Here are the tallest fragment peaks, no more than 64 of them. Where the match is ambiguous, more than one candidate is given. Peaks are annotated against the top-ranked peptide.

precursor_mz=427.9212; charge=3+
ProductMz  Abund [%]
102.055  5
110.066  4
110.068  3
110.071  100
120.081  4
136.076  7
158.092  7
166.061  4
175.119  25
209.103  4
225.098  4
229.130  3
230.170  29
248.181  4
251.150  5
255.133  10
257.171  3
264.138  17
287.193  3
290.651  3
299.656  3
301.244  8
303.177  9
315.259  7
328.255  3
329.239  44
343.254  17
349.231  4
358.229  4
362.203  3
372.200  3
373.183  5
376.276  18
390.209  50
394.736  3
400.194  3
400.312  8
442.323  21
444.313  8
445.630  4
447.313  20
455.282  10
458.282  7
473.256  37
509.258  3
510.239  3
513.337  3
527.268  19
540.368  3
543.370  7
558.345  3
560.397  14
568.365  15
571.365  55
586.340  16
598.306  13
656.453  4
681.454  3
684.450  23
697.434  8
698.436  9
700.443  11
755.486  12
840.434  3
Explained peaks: 102.055 (E immonium) | 110.071 (H immonium) | 158.092 (y(1)-NH3) | 175.119 (y(1)) | 209.103 (int. AH) | 225.098 (int. HS) | 229.130 (y(2)-NH3) | 230.170 (whole tag) | 255.133 (y(5)-H2O^2) | 264.138 (y(5)^2) | 290.651 (y(6)-H2O^2) | 299.656 (y(6)^2) | 303.177 (y(3)) | 315.259 (a(1)) | 343.254 (b(1)) | 372.200 (y(4)-H2O) | 373.183 (y(4)-NH3) | 390.209 (y(4)) | 442.323 (b(2)) | 509.258 (y(5)-H2O) | 510.239 (y(5)-NH3) | 527.268 (y(5)) | 543.370 (a(3)) | 571.365 (b(3)) | 598.306 (y(6)) | 656.453 (a(4)) | 684.450 (b(4)) | 755.486 (b(5)) | 840.434 (y(8))
Likeliest peptide: (tmt)-IVELAHSGAR
ID confidence: high
Other possibilities: nothing close
Monoisotopic mass: 1280.7404 Da
Precursor error: +1.1 ppm
Share of listed intensity explained: 60%
Cleavages seen: 8 of 9
Stretches of unproven order: G8-A9

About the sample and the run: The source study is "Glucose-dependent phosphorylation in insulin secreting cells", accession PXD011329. The biological source of the sample is Rattus norvegicus. Experimental condition: strain: INS-1E; material: cell lysate; medium: Krebs-Ringer bicarbonate HEPES buffer; multiplexed conditions: high glucose 16.7 mM and low glucose 2.5 mM at 5, 30 and 60 min. The protease used was trypsin. The instrument was LTQ Orbitrap Elite.